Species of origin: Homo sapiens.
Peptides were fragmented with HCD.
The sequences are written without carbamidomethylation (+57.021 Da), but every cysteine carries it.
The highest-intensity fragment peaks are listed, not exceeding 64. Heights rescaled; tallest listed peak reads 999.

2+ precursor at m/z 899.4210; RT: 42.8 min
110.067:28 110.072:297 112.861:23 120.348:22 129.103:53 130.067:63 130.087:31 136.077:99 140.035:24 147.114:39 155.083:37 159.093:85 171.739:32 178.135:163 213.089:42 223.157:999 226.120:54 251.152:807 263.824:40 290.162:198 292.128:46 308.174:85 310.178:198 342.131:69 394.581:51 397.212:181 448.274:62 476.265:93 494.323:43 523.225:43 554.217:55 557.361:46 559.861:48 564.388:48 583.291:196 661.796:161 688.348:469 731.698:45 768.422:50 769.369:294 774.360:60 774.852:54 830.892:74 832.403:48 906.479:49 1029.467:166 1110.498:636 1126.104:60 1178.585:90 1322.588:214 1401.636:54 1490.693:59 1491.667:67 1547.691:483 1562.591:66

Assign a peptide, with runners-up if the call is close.
HIGPAPDPEDWWSYK, firm

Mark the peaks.
  147.114 y1
  310.178 y2
  397.212 y3
  583.291 y4
  769.369 y5
  1110.498 y8
  1322.588 y10
  661.796 y10^2
  1547.691 y13
  830.892 y14^2
  251.152 b2
  308.174 b3
  476.265 b5
  688.348 b7
  1029.467 b10
  1401.636 b12
  129.103 y1-18
  130.087 y1-17
  290.162 b3-18
  223.157 a2
  448.274 a5
  155.083 int GP
  213.089 int PD
  226.120 int GPA
  342.131 int DPE
  554.217 int PDPED
  110.072 imm H
  136.077 imm Y
  159.093 imm W

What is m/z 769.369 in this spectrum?
What appears at m/z 769.369 is y5, namely the last 5 residues (WWSYK), charge 1+.